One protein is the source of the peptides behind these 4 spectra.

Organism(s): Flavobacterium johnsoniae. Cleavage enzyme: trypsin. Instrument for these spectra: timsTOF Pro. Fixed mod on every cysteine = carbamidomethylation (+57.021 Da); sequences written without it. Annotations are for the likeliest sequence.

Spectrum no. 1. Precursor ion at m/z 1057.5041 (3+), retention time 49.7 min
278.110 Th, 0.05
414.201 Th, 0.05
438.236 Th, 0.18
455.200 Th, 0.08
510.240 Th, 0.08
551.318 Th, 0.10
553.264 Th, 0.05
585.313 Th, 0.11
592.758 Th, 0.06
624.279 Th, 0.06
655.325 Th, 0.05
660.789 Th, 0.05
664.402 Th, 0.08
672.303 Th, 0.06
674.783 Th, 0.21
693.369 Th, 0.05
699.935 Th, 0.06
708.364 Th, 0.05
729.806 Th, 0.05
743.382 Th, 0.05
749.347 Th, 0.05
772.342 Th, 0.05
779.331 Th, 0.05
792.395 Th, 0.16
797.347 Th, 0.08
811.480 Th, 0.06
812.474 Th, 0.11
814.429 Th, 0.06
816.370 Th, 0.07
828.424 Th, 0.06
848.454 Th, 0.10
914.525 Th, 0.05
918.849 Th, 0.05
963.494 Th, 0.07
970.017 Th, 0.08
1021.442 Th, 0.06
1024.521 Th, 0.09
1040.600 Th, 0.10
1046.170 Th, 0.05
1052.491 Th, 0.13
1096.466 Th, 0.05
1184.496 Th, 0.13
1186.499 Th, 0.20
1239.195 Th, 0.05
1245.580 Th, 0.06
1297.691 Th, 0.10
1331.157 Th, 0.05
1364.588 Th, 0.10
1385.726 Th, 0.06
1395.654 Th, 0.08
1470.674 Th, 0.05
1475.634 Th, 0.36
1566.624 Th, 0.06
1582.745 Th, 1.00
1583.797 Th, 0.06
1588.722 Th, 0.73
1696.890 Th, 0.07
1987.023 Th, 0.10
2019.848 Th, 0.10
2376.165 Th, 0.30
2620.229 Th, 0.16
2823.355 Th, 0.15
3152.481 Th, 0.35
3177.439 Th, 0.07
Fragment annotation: 414.20 -> internal PTSQ, 438.24 -> y4, 510.24 -> b4, 551.32 -> y5, 585.31 -> y10 2+, 624.28 -> b5, 664.40 -> y6, 743.38 -> y13 2+, 811.48 -> y7, 848.45 -> y15 2+, 1021.44 -> b9, 1184.50 -> b10, 1297.69 -> y11, 1331.16 -> y23 2+, 1475.63 -> b12, 1588.72 -> b13, 1987.02 -> y17, 2376.17 -> y20, 2620.23 -> b22
Interpretation: QAFYNGNPEYYQLPTSQEQTFILGYAK (confidence 0.99)

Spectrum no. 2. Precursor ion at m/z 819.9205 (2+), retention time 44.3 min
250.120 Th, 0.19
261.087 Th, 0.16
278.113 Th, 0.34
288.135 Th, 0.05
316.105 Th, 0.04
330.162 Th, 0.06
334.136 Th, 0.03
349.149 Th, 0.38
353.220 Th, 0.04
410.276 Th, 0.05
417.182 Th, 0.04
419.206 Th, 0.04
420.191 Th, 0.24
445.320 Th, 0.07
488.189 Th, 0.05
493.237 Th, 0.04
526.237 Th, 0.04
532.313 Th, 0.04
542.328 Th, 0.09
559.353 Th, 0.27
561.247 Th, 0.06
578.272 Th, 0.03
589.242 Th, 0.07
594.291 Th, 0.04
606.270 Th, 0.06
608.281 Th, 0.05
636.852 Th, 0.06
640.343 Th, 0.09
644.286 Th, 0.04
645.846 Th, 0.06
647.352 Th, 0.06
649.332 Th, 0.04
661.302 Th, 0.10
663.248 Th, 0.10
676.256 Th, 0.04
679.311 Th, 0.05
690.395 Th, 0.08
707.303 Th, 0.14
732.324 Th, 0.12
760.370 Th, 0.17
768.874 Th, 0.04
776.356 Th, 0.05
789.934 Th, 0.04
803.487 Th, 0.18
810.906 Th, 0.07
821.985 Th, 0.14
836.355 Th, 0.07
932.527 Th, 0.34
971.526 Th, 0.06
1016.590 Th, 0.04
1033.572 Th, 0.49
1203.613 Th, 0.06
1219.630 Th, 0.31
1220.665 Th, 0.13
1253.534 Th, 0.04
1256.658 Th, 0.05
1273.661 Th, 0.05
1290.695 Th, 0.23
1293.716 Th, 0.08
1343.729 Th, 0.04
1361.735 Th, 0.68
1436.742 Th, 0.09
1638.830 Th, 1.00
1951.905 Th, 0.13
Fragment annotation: 250.12 -> a2, 261.09 -> b2-NH3, 278.11 -> b2, 288.14 -> internal WT, 349.15 -> b3, 420.19 -> b4, 445.32 -> y4, 542.33 -> y5-NH3, 559.35 -> y5, 578.27 -> a5, 589.24 -> b5-NH3, 606.27 -> b5, 636.85 -> y11-H2O 2+, 645.85 -> y11 2+, 690.40 -> y6, 707.30 -> b6, 803.49 -> y7, 810.91 -> precursor-H2O 2+, 836.36 -> b7, 932.53 -> y8, 1033.57 -> y9, 1219.63 -> y10, 1273.66 -> y11-NH3, 1290.70 -> y11, 1343.73 -> y12-H2O, 1361.74 -> y12, 1638.83 -> precursor
Interpretation: NYAAWTELMNGLKK (confidence 0.99)

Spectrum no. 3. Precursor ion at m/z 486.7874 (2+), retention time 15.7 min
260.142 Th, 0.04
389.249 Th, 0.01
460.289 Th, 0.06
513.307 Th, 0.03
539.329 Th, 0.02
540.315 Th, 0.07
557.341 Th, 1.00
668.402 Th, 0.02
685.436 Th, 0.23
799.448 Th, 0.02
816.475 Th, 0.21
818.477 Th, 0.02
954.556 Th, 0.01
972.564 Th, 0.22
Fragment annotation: 260.14 -> a3, 389.25 -> y3, 460.29 -> y4, 539.33 -> y5-H2O, 540.32 -> y5-NH3, 557.34 -> y5, 668.40 -> y6-NH3, 685.44 -> y6, 799.45 -> y7-NH3, 816.48 -> y7, 972.56 -> precursor
Interpretation: GVMKPATIR (confidence 0.99)

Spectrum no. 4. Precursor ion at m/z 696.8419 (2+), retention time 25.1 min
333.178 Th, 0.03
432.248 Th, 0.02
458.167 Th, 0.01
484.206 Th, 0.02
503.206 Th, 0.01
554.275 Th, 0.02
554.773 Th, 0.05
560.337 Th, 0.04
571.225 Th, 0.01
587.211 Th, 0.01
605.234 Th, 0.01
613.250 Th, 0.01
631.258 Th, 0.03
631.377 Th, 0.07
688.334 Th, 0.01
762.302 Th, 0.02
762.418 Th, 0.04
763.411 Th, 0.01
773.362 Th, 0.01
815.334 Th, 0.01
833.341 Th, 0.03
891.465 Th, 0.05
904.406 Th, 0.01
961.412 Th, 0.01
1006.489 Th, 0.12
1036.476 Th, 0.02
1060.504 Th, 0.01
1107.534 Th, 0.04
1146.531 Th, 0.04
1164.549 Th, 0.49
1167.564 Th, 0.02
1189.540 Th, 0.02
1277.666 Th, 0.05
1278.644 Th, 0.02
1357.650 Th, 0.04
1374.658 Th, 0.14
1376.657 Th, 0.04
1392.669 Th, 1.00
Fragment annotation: 333.18 -> y3, 432.25 -> y4, 484.21 -> b5-H2O, 554.28 -> y10 2+, 560.34 -> y5, 613.25 -> b6-H2O, 631.26 -> b6, 631.38 -> y6, 688.33 -> precursor-NH3 2+, 762.30 -> b7, 762.42 -> y7, 815.33 -> b8-H2O, 833.34 -> b8, 891.47 -> y8, 961.41 -> b9, 1006.49 -> y9, 1060.50 -> b10, 1107.53 -> y10, 1146.53 -> y11-H2O, 1164.55 -> y11, 1189.54 -> b11, 1277.67 -> y12, 1392.67 -> precursor
Interpretation: DIGTDEMAKVEGK (confidence 0.99)

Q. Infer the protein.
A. SSD domain-containing protein (SAMN05444388_111102, A0A1M5TET7).

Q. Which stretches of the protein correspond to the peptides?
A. NYAAWTELMNGLKK (90-103), GVMKPATIR (478-486), QAFYNGNPEYYQLPTSQEQTFILGYAK (516-542), DIGTDEMAKVEGK (572-584).

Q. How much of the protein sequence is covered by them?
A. 63 of 788 residues, which is 8%.